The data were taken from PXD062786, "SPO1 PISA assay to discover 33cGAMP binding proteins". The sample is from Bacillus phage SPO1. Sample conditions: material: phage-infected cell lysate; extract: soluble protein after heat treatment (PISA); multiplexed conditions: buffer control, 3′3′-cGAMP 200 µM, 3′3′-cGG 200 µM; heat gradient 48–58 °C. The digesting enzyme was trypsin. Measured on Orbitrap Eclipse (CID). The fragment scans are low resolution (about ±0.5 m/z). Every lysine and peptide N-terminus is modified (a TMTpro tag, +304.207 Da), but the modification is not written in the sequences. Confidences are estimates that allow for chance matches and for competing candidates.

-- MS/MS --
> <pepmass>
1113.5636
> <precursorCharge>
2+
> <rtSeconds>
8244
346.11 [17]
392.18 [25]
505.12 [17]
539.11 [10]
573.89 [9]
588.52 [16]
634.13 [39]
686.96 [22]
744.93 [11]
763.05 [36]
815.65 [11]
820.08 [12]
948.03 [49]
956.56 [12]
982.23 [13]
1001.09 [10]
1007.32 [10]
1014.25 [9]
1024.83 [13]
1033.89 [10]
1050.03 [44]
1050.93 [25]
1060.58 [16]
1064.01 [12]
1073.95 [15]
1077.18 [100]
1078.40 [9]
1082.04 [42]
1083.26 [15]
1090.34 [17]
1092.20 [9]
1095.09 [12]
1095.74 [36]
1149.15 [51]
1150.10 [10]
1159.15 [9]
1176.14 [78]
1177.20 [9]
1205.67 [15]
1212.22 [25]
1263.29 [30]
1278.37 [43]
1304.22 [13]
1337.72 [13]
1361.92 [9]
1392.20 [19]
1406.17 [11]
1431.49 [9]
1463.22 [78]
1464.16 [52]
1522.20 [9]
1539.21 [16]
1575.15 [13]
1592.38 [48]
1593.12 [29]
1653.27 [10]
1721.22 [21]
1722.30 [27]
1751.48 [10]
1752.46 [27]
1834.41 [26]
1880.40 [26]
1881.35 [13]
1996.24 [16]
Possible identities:
* SLEEGQEVSFEIVEGNR [99%]
Elemental formula: C89[13C]7H153N23[15N]2O35 | Intensity explained: 55% | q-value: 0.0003 | Precursor neutral mass: 2225.113 Da
Peak identities:
m/z 505.12: b2
m/z 573.89: y5
m/z 634.13: b3
m/z 686.96: y6
m/z 744.93: b4-H2O
m/z 763.05: b4
m/z 820.08: b5
m/z 948.03: b6
m/z 1050.03: y9
m/z 1050.93: y9 13C
m/z 1077.18: b7
m/z 1149.15: y10
m/z 1150.10: y10 13C
m/z 1159.15: b8-NH3
m/z 1176.14: b8
m/z 1177.20: b8 13C
m/z 1263.29: b9
m/z 1278.37: y11
m/z 1463.22: y13
m/z 1464.16: y13 13C
m/z 1592.38: y14
m/z 1751.48: b13
m/z 1834.41: y16